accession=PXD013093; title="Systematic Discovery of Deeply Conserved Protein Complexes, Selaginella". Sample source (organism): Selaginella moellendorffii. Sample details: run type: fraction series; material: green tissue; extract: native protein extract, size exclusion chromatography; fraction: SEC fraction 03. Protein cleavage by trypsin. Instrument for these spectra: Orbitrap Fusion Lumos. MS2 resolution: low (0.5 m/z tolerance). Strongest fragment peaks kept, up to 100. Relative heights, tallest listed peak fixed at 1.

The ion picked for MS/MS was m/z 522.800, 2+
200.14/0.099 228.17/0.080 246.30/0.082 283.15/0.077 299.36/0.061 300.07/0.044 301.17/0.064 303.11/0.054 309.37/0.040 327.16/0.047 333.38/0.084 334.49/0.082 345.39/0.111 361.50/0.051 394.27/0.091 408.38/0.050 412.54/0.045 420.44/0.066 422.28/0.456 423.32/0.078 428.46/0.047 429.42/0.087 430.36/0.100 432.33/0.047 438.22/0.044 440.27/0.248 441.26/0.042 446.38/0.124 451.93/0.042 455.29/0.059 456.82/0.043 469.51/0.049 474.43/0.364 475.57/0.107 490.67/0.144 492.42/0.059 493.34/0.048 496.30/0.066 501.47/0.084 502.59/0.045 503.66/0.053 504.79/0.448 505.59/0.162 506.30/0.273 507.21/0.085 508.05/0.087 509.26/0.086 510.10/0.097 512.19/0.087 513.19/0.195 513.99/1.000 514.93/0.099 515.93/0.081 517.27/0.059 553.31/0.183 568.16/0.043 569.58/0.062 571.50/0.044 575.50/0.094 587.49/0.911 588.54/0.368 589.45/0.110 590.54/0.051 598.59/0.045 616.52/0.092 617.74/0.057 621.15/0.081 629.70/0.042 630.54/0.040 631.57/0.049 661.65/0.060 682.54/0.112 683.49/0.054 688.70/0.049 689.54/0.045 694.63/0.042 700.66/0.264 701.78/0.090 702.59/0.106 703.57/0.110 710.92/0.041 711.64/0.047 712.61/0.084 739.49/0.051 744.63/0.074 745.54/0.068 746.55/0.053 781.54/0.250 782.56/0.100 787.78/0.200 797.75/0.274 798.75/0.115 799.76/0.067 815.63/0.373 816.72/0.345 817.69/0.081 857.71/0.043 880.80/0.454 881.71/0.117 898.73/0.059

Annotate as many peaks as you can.
246.30 (y2 +VK), 474.43 (y4 +EV), 587.49 (y5 +L), 787.78 (y7 +SL), 571.50 (b6), 569.58 (y5-H2O), 781.54 (b8-H2O), 345.39 (y3 or b4), 682.54 (b7-H2O or y6-H2O), 700.66 (y6 or b7), 513.99 (precursor-H2O++), 475.57 (y4 M+1), 588.54 (y5 M+1), 782.56 (b8-H2O M+1)

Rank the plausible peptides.
EGASLLEVVK
Reliability: very strong, 99%